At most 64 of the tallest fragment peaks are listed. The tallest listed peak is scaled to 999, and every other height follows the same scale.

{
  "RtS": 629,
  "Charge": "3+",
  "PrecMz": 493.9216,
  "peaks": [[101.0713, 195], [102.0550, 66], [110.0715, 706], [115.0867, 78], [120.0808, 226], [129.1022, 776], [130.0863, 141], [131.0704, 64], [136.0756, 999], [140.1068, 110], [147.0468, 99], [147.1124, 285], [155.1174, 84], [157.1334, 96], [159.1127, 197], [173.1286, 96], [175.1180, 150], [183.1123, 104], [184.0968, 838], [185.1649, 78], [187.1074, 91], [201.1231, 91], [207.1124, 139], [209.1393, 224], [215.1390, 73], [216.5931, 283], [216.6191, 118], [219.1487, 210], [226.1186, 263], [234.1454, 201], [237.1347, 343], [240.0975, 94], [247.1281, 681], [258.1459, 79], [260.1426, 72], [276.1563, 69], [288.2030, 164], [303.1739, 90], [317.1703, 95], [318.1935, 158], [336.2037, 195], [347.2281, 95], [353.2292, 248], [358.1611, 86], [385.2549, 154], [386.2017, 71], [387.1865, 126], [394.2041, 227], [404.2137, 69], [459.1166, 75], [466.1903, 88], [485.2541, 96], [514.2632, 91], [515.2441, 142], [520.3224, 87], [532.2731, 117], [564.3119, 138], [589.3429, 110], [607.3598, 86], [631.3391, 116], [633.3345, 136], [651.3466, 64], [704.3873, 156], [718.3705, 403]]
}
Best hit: KMPQYQK[+100.0160]ELSK (confidence 99%)
Monoisotopic mass: 1478.7439 Da
Error: -0.6 ppm
Cleavages seen: 6 of 10
Protein match: Syntaxin-binding protein 1 (Stxbp1, O08599)
Location: 333-343
Organism: Mus musculus
Precursor neutral mass: 1478.743 Da
Order not fixed by the main ion series: K1-M2, P3-Q4, Y5-Q6, K7-E8
Fragment matches:
- Imm-Q, 101.0713
- Imm-E, 102.0550
- y1-H2O, 129.1022
- y1-NH3, 130.0863
- Imm-Y, 136.0756
- y1, 147.1124
- y2, 234.1454
- b2, 260.1426
- y3, 347.2281
- b4, 485.2541
- y5, 704.3873

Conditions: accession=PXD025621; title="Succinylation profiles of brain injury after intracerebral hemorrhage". The sample comes from Mus musculus. Sample details: strain: C57BL/6; material: brain tissue; treatment: sham (saline injection); time: 3 days after surgery; extract: succinyllysine-enriched peptides. The protease used was trypsin. Mass spectrometer: Q Exactive HF. Fragmentation method: HCD.